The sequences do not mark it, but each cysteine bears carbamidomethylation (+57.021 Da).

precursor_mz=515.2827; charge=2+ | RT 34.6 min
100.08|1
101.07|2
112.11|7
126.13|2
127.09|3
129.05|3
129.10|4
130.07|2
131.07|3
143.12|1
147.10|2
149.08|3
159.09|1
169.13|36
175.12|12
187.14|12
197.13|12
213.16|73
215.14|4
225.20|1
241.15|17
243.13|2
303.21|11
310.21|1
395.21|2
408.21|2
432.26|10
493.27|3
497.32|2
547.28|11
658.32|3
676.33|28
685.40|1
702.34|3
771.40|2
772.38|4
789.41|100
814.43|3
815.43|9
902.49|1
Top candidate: [Delta:H(2)C(2)]-TILEDEKR (likely)
Peaks accounted for: a1 (100.08), y1 (175.12), a2 (213.16), internal-LE-CO (215.14), b2 (241.15), internal-LE (243.13), y2 (303.21), y6++ (395.21), y3 (432.26), y4 (547.28), y5-H2O (658.32), y5 (676.33), y6-H2O (771.40), y6-NH3 (772.38), y6 (789.41), y7 (902.49)

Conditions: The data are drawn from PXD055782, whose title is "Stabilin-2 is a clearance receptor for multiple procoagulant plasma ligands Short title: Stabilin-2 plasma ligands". The biological source of the sample is Homo sapiens. Recorded for this sample: material: cultured cells incubated with human plasma; treatment: human plasma and biotin (TurboID proximity labeling); extract: streptavidin pull-down of biotinylated proteins. The enzyme used for digestion was trypsin. Spectra from Q Exactive, fragmentation method HCD.